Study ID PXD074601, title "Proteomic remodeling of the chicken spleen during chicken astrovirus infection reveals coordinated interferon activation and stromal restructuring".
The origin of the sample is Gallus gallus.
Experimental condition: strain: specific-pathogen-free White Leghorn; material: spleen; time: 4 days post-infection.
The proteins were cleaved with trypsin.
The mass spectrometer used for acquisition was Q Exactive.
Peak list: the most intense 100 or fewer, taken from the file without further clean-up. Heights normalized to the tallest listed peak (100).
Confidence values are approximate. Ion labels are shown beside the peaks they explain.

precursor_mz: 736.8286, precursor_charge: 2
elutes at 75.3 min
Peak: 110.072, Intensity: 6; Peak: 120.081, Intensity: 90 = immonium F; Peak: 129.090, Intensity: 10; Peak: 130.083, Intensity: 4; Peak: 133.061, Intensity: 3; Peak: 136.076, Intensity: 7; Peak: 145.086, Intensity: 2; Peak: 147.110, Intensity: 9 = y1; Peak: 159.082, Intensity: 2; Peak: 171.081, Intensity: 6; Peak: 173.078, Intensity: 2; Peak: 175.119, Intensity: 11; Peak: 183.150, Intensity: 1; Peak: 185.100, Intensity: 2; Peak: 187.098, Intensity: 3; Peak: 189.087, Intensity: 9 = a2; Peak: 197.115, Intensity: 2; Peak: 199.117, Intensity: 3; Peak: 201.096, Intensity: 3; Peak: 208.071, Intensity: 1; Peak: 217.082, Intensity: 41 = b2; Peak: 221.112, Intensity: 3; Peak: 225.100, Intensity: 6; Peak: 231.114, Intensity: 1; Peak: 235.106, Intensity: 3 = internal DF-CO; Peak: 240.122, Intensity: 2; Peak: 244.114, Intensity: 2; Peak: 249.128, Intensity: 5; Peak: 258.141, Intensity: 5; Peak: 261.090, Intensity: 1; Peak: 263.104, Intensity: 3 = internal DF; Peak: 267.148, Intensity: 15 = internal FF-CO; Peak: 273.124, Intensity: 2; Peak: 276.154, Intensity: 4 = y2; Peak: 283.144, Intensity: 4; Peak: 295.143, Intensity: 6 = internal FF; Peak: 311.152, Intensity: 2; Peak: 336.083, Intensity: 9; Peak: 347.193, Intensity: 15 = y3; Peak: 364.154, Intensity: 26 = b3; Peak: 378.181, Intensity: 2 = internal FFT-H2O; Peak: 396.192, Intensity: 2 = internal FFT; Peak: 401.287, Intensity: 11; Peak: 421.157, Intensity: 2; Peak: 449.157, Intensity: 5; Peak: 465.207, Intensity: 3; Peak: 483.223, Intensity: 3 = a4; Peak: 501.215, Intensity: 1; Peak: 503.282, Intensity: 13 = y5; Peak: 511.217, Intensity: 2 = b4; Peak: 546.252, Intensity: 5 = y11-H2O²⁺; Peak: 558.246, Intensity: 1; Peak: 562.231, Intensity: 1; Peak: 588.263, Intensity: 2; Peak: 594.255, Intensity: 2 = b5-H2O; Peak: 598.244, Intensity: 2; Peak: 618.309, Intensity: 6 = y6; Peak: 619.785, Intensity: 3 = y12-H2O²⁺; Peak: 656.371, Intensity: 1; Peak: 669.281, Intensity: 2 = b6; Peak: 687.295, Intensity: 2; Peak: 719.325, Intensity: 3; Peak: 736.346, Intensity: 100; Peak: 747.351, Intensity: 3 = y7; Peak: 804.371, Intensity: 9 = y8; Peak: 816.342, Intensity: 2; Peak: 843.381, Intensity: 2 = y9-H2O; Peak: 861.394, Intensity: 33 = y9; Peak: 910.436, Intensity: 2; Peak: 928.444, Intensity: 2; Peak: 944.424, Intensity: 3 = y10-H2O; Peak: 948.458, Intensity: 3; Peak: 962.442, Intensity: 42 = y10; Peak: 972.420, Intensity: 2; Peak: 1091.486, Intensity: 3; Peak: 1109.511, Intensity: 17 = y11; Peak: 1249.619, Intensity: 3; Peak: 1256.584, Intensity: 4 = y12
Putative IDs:
#1 TDFFTGGEDGVAEK (prob. 0.99)
Modifications: none | Elemental formula: C64H93N15O25 | Calculated mass: 1471.6467 Da | Error: -2.8 ppm | Matched intensity: 59% | Bonds covered: 11 of 13 | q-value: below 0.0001 | Protein's organism: Gallus gallus | Measured neutral mass: 1471.643 Da | Order not shown by the fragments: T1-D2, G10-V11